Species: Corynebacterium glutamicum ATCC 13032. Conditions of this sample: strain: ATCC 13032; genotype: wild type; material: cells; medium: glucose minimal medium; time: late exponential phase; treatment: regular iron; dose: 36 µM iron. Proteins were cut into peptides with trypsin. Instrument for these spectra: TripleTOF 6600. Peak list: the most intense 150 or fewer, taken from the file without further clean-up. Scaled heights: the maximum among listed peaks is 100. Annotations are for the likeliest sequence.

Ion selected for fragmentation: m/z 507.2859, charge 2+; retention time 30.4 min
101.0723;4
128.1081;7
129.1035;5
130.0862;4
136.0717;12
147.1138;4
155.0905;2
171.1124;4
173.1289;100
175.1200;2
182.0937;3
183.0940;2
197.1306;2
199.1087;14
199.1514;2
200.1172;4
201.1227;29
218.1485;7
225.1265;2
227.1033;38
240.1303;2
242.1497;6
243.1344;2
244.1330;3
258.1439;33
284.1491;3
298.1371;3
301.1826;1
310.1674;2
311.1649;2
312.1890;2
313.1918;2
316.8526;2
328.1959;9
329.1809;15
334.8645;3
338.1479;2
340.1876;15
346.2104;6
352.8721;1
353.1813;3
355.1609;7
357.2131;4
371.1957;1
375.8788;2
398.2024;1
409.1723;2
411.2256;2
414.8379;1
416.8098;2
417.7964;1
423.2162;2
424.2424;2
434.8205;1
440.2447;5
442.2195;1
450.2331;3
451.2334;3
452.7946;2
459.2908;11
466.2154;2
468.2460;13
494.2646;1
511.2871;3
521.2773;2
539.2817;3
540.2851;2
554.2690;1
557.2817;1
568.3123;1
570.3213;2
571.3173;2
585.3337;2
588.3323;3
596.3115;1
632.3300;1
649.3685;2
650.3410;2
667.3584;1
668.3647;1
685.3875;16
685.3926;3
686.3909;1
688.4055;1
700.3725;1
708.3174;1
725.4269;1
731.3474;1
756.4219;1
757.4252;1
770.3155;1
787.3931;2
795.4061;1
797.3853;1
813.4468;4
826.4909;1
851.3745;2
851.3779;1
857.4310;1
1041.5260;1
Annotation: y1 147.1138 | y2 218.1485 | y3 346.2104 | y4 459.2908 | y5 588.3323 | y6 685.3875 | y7 756.4219 | y8 813.4468 | b2 201.1227 | b3 258.1439 | b4 329.1809 | b7 668.3647 | y1-H2O 129.1035 | y1-NH3 130.0862 | y3-H2O 328.1959 | y5-H2O 570.3213 | b3-H2O 240.1303 | b4-H2O 311.1649 | b7-H2O 650.3410 | a2 173.1289 | LG internal 171.1124 | PE-CO internal 199.1087 | PE internal 227.1033 | IQ internal 242.1497 | EI internal 243.1344 | APE internal 298.1371 | PEI internal 340.1876 | GAPE internal 355.1609 | APEI internal 411.2256 | PEIQ internal 468.2460 | PEIQA internal 539.2817 | PEIQA internal iso1 540.2851 | y6 iso1 686.3909
Candidate: SLGAPEIQAK
ID confidence: very strong, 99%
Calculated mass: 1012.5553 Da
Error: +1.9 ppm
Share of listed intensity explained: 73%
Protein: Uncharacterized BCR (Cgl0650, Q8NSL8)
Organism: Corynebacterium glutamicum
Observed mass: 1012.557 Da